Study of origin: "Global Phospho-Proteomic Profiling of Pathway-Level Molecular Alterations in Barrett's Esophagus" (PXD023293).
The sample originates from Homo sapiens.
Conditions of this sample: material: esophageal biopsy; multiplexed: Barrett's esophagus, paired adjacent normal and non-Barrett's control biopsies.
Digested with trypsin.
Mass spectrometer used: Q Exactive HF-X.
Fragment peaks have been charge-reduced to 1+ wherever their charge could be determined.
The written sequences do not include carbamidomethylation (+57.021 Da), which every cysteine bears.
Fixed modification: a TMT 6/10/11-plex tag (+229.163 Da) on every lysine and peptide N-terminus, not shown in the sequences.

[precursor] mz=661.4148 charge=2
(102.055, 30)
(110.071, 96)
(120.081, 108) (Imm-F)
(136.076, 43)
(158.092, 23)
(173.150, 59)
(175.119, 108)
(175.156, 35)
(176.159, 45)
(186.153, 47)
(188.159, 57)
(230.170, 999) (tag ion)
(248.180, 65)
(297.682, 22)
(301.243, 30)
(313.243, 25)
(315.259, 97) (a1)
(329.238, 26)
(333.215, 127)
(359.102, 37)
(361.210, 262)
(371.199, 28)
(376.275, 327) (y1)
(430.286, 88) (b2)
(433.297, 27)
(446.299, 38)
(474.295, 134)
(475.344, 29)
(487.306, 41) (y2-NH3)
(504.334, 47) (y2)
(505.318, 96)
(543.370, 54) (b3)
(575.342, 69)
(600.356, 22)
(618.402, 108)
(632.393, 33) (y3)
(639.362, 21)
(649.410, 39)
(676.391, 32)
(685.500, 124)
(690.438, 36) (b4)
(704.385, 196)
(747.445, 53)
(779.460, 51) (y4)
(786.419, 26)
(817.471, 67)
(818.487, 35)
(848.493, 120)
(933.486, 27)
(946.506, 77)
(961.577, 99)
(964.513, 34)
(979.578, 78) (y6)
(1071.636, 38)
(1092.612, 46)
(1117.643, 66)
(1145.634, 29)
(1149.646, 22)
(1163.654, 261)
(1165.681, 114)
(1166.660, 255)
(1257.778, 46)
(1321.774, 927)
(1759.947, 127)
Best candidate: ISIFQQK (very high)
Modified residues: only the fixed ones
Molecular formula: C56[13C]8H106N12[15N]2O15
Calculated mass: 1320.8171 Da
Matched intensity: 30%
From protein: Fer-1-like protein 6 (FER1L6, Q2WGJ9)
Observed mass: 1320.815 Da
Residues whose order the peaks leave open: none